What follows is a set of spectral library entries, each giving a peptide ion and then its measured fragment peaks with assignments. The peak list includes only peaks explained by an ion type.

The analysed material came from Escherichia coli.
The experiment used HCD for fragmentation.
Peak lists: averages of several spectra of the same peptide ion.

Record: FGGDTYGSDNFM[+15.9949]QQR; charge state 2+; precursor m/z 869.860
120.082 : 450 [immonium F]
136.077 : 149 [immonium Y]
175.119 : 224 [y(1)]
205.097 : 228 [b(2)]
262.120 : 156 [b(3)]
331.129 : 110 [int GGDT]
377.145 : 265 [b(4)]
414.212 : 128 [y(3)-NH3]
431.236 : 155 [y(3)]
725.342 : 128 [y(5)]
775.380 : 264 [y(6)-CH4SO]
839.385 : 154 [y(6)]
890.412 : 146 [y(7)-CH4SO]
977.432 : 171 [y(8)-CH4SO]
1034.477 : 1000 [y(9)-CH4SO]
1035.466 : 481 [y(9)-CH4SO isotope]
1098.466 : 633 [y(9)]
1099.457 : 305 [y(9) isotope]
1261.520 : 204 [y(10)]
1298.585 : 142 [y(11)-CH4SO]
Match confidence: very strong

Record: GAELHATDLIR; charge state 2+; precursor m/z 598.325
129.066 : 391 [b(2)]
158.093 : 95 [y(1)-NH3]
175.119 : 420 [y(1)]
181.109 : 53 [int HA-CO]
209.104 : 140 [int HA]
215.139 : 55 [int EL-CO]
223.156 : 60 [int LH-CO]
243.134 : 41 [int EL]
251.151 : 133 [int LH]
258.109 : 435 [b(3)]
271.177 : 48 [y(2)-NH3]
401.287 : 322 [y(3)]
404.227 : 107 [y(7)-H2O^2]
413.233 : 541 [y(7)^2]
425.180 : 47 [int HATD]
469.775 : 117 [y(8)^2]
480.257 : 173 [a(5)]
508.253 : 134 [b(5)]
516.314 : 78 [y(4)]
525.292 : 61 [y(9)-H2O^2]
534.294 : 40 [y(9)^2]
579.290 : 86 [b(6)]
617.363 : 360 [y(5)]
688.400 : 1000 [y(6)]
795.360 : 46 [b(8)]
825.459 : 750 [y(7)]
908.451 : 42 [b(9)]
938.543 : 134 [y(8)]
Match confidence: very strong